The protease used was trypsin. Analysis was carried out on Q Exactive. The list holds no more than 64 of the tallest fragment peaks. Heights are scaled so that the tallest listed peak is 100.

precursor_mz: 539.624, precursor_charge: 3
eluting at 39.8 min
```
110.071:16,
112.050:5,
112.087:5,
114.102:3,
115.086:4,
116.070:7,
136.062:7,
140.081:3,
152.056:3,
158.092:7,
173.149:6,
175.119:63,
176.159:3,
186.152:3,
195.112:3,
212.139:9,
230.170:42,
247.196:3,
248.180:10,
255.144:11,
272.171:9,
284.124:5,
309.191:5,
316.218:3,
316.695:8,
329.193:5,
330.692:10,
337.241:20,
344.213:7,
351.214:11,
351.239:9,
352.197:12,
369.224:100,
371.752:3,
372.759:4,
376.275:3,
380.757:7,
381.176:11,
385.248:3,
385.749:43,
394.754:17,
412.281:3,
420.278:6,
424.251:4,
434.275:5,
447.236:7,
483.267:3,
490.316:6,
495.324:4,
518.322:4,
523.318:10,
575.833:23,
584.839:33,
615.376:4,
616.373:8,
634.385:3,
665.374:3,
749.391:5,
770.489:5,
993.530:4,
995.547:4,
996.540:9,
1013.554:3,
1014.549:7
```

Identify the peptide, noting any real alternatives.
(+229.16)-NK(+229.16)S(+79.97)PPADPPR
Confidence: confident

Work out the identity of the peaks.
112.087 is immonium R-17, 158.092 is y1-17, 175.119 is y1, 195.112 is int. PP, 230.170 is intact tag, 255.144 is y2-17, 272.171 is y2, 284.124 is int. PAD, 316.218 is a1, 344.213 is b1, 351.214 is y3-18, 351.239 is b2(2+), 352.197 is y3-17, 369.224 is y3, 381.176 is int. PPAD, 385.749 is b3-98(2+), 434.275 is b4-98(2+), 483.267 is b4(2+), 518.322 is b6-98(2+), 575.833 is b7-98(2+), 749.391 is y7, 770.489 is b3-98